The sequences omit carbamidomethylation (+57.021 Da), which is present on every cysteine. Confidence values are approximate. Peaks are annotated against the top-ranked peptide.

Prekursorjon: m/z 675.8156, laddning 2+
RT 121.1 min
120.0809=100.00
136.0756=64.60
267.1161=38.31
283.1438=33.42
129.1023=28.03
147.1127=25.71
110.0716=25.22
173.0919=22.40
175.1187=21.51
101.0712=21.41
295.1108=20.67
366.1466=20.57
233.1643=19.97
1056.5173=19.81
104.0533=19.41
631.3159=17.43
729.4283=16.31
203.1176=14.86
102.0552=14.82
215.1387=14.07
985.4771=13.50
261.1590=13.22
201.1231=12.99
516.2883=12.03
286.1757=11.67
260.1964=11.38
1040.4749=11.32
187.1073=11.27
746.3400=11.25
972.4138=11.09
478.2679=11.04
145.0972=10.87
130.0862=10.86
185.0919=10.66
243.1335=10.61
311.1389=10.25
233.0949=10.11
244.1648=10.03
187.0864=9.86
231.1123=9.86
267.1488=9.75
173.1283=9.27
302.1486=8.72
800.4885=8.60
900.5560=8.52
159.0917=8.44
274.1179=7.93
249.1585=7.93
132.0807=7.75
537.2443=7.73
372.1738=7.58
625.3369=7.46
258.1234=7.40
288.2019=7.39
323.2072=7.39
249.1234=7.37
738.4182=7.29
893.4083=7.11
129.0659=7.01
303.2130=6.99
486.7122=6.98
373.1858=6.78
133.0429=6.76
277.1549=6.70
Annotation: [(147.1127, "y(1)+ +K"), (260.1964, "y(2)+ +I"), (478.2679, "y(4)+ +SM"), (625.3369, "y(5)+ +F"), (738.4182, "y(6)+ +L"), (985.4771, "y(8)+ +CS"), (1056.5173, "y(9)+ +A"), (295.1108, "b(2)+ +M[Oxidation]F"), (366.1466, "b(3)+ +A"), (129.1023, "y(1)-H2O+"), (130.0862, "y(1)-NH3+"), (231.1123, "b(2)-CH4SO+"), (302.1486, "b(3)-CH4SO+"), (267.1161, "a(2)+"), (104.0533, "imm(M)"), (120.0809, "imm(F)"), (133.0429, "imm(C(cam))")]
Peptide: M[Oxidation]FACSLFSMIK
How sure: almost certain, 99%
Close rivals: nothing close
PTMs: oxidation on M1
Molecular formula: C60H95N13O16S3
Backbone bonds with an ion: 7 of 10
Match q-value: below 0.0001
Protein's organism: Dicentrarchus labrax
Neutral mass: 1349.617 Da

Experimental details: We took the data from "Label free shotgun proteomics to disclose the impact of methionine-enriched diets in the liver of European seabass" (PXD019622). Species: Dicentrarchus labrax. Sample conditions: material: liver; time: 85 days of feeding. The sample was digested using trypsin. Acquired on Q Exactive.